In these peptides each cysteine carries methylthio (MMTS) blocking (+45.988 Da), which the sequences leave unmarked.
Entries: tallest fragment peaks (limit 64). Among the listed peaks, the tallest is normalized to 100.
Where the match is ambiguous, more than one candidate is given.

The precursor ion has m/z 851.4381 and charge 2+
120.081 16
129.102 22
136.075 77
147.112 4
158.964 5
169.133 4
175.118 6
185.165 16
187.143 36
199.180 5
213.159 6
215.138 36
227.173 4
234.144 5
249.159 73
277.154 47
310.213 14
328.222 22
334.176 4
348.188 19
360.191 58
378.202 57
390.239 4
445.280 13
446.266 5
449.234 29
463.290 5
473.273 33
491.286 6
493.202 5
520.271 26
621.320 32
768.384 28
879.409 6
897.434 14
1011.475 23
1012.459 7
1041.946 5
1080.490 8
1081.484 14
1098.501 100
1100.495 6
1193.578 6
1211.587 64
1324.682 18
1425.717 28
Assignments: y1 (147.112), y2 (234.144), y3 (348.188), y4 (449.234), y5 (520.271), y6 (621.320), y7 (768.384), y8 (897.434), y9 (1011.475), y10 (1098.501), y11 (1211.587), y12 (1324.682), y13 (1425.717), b2 (277.154), b3 (378.202), b4 (491.286), y1-H2O (129.102), y8-H2O (879.409), y10-H2O (1080.490), y10-NH3 (1081.484), y11-H2O (1193.578), b3-H2O (360.191), b4-H2O (473.273), a2 (249.159), a4 (463.290), internal LT-CO (187.143), internal LL-CO (199.180), internal LT (215.138), internal LL (227.173), internal LTL-H2O (310.213), internal LTL (328.222), F immonium (120.081), Y immonium (136.075)
Matches: {"YLTLLSNEFTATNSK": "99%"}
Intensity explained: 92%
Bonds covered: 13 of 14
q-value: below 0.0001

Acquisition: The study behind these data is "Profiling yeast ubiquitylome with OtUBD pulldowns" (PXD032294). The specimen is from Saccharomyces cerevisiae. Sample details: material: whole cell lysate, affinity pulldown eluate; medium: YPD; time: mid-exponential phase. Proteins were subjected to digestion with trypsin. The instrument was Q Exactive.